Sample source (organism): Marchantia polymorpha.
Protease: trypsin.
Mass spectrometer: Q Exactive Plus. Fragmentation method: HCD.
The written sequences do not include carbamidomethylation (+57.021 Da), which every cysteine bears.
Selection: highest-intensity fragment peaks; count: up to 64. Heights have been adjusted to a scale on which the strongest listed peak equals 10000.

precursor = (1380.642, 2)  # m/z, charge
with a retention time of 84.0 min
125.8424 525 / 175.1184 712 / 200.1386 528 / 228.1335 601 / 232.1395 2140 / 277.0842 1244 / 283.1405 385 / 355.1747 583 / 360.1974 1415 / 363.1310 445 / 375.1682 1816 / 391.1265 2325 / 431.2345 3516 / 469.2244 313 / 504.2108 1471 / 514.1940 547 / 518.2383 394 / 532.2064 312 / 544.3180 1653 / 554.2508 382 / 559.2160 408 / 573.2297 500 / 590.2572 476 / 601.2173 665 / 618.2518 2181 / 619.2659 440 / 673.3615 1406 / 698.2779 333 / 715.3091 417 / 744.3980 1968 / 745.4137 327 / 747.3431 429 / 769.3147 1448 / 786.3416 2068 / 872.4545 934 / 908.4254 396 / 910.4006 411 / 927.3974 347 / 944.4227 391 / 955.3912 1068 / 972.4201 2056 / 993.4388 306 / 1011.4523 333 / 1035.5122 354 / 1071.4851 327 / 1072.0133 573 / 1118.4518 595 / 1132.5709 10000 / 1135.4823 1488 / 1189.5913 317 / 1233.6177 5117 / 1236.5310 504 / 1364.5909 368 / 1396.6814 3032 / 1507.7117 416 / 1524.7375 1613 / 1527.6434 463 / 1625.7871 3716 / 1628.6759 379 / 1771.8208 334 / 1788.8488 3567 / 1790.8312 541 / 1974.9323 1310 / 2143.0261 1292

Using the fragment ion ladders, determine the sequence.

The precursor has m/z 1380.642 and charge 2+, which gives a neutral mass of 2759.269 Da.

y ladder, starting at 19.018 for water plus a proton, read from the C-terminus:
y1 175.1184: +156.1006 = R
y2 232.1395: +57.0211 = G
y3 360.1974: +128.0579 = Q
y4 431.2345: +71.0371 = A
y5 544.3180: +113.0835 = L/I
y6 673.3615: +129.0435 = E
y7 744.3980: +71.0365 = A
y8 872.4545: +128.0565 = Q
y9 1035.5122: +163.0577 = Y
y10 1132.5709: +97.0587 = P
y11 1233.6177: +101.0468 = T
y12 1396.6814: +163.0637 = Y
y13 1524.7375: +128.0561 = Q
y14 1625.7871: +101.0496 = T
y15 1788.8488: +163.0617 = Y
y16 1974.9323: +186.0835 = W
y18 2143.0261: +168.0938 = possibly A + P (order not shown)
From the last y ion up to MH+: 617.25 = an open gap

b ions read from the N-terminal end; the starting point is a proton (1.007):
b2 228.1335: +227.1262 = possibly A + R, or L/I + N, or Q + V (order not shown)
b3 375.1682: +147.0347 = M(+15.99)
b4 504.2108: +129.0426 = E
b5 618.2518: +114.0410 = N
b6 715.3091: +97.0573 = P
b7 786.3416: +71.0325 = A
b8 972.4201: +186.0785 = W
b9 1135.4823: +163.0622 = Y
b10 1236.5310: +101.0487 = T
b11 1364.5909: +128.0599 = Q
b12 1527.6434: +163.0525 = Y

From these steps alone: <227.1262>M(+15.99)ENPAWYTQYTPYQAELAQGR. Any L could be I.

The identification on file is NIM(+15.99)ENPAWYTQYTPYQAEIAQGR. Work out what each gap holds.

227.1262: NI, 227.127 by calculation
The peptide's calculated mass is 2759.265 Da.

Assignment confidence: 0.99
Peaks accounted for: y1 175.1184, y2 232.1395, y3 360.1974, y4 431.2345, y5 544.3180, y6 673.3615, y7 744.3980, y8 872.4545, y9 1035.5122, y10 1132.5709, y11 1233.6177, y12 1396.6814, y13 1524.7375, y14 1625.7871, y15 1788.8488, y16 1974.9323, y18 2143.0261, y18(2+) 1072.0133, b2 228.1335, b3 375.1682, b4 504.2108, b5 618.2518, b6 715.3091, b7 786.3416, b8 972.4201, b9 1135.4823, b10 1236.5310, b11 1364.5909, b12 1527.6434, y13-NH3 1507.7117, y15-NH3 1771.8208, b5-CH4SO 554.2508, b6-NH3 698.2779, b7-NH3 769.3147, b8-CH4SO 908.4254, b8-NH3 955.3912, b9-CH4SO 1071.4851, b9-NH3 1118.4518, a2 200.1386, a5 590.2572, a8 944.4227, internal M(+15.99)E 277.0842, internal NPA 283.1405, internal PAW 355.1747, internal M(+15.99)EN 391.1265, internal PAWY 518.2383, internal PAWYTQ 747.3431